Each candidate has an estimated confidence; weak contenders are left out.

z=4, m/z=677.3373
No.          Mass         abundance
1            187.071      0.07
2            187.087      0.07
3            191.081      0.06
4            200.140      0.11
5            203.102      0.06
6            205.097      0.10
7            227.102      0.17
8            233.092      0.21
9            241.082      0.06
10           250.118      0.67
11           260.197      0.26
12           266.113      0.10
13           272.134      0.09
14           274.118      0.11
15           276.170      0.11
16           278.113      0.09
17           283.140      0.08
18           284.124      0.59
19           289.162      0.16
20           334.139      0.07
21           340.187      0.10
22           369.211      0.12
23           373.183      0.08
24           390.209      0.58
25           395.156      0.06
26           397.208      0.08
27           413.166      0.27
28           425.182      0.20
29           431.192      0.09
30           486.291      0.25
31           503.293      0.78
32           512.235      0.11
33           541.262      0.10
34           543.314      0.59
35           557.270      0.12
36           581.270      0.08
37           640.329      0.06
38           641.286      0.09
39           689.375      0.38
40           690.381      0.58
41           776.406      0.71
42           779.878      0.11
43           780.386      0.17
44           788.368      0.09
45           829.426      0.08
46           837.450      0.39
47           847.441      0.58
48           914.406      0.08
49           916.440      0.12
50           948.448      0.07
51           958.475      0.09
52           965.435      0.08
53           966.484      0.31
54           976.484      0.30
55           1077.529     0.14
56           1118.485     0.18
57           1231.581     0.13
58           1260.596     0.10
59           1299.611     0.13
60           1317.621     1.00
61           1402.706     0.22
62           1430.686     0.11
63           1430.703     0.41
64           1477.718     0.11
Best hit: AKGGTEVHFGEFGLQATEASWITNR (confidence 99%)
Modified residues: none
Elemental formula: C120H180N34O38
Calculated monoisotopic mass: 2705.3198 Da
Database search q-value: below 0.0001
Protein match: Large ribosomal subunit protein uL16 (rplP, A0A0B6ABA7)
Taxon: Priestia megaterium
Precursor neutral mass: 2705.320 Da
Order not shown by the fragments: A1-K2, G3-E11, N24-R25
Ion assignments:
y2	289.162
y3	390.209
y4	503.293
y5	689.375
y6	776.406
y7	847.441
y8	976.484
y9	1077.529
b2	200.140
b11++	557.270
b12	1260.596
b13	1317.621
b14	1430.703
b15++	779.878
y2-NH3	272.134
y3-NH3	373.183
y7-H2O	829.426
y8-H2O	958.475
b10-H2O	966.484
b13-H2O	1299.611
a14	1402.706
internal GE	187.071
internal FG	205.097
internal SW	274.118
internal FGE	334.139
b15++ iso1	780.386
Probable co-eluting peptide: NYFKPGEEVEFFGPEIK, 3+, precursor 677.33. Ions: y2 260.197, b2 278.113, b3 425.182, y4 486.291, y5 543.314, y6 690.381, y7 837.450, b8 965.435, y13 1477.718

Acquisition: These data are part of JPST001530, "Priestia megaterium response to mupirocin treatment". The sample was sourced from Priestia megaterium NBRC 15308 = ATCC 14581. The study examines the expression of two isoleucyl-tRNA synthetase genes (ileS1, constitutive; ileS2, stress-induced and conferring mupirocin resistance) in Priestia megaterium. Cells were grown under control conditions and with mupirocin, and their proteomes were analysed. The sample: strain: NBRC 15308 (ATCC 14581). For digestion, trypsin was used. MS instrument: Q Exactive.